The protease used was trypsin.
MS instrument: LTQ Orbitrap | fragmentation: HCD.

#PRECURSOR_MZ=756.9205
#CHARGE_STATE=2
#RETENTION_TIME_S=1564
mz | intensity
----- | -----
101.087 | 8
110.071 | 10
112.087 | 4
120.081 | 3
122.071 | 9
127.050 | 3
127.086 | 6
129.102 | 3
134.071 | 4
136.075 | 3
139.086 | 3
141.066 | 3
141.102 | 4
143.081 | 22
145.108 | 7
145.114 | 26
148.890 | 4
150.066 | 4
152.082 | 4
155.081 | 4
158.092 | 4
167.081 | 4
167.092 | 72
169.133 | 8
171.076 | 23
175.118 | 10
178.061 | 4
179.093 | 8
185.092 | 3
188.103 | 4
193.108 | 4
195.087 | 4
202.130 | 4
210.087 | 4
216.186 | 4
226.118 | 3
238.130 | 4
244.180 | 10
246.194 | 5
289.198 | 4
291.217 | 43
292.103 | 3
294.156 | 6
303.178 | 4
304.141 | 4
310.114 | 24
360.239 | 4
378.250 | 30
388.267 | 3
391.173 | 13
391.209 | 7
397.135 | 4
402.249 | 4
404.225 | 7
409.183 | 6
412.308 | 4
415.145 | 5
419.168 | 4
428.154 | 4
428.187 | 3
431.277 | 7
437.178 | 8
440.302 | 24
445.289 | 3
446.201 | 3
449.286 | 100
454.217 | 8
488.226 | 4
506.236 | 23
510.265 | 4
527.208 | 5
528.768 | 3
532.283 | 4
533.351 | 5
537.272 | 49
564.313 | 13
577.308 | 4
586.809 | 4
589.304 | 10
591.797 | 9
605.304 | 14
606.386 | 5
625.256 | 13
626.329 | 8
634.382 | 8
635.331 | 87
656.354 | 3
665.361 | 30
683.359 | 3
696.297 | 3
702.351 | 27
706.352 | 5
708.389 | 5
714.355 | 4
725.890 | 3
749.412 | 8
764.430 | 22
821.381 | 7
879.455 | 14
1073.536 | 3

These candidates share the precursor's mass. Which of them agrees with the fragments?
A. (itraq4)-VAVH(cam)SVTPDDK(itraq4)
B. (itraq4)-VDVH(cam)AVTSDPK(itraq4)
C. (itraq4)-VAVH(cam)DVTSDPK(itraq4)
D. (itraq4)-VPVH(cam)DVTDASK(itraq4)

(itraq4)-VPVH(cam)DVTDASK(itraq4), listed as D.

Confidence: very likely, 90%
Peaks accounted for:
  110.071 imm H
  216.186 a1+
  244.180 b1+
  291.217 y1+
  294.156 int. VH(cam)
  310.114 int. H(cam)D
  360.239 y2-H2O+
  378.250 y2+
  391.209 int. PVH(cam)
  409.183 int. VH(cam)D
  412.308 a3+
  431.277 y3-H2O+
  440.302 b3+
  449.286 y3+
  506.236 int. PVH(cam)D
  537.272 y8++
  564.313 y4+
  586.809 y9++
  605.304 int. PVH(cam)DV
  606.386 a4+
  626.329 y10-H2O++
  634.382 b4+
  635.331 y10++
  665.361 y5+
  706.352 int. PVH(cam)DVT
  749.412 b5+
  764.430 y6+
  879.455 y7+
  1073.536 y8+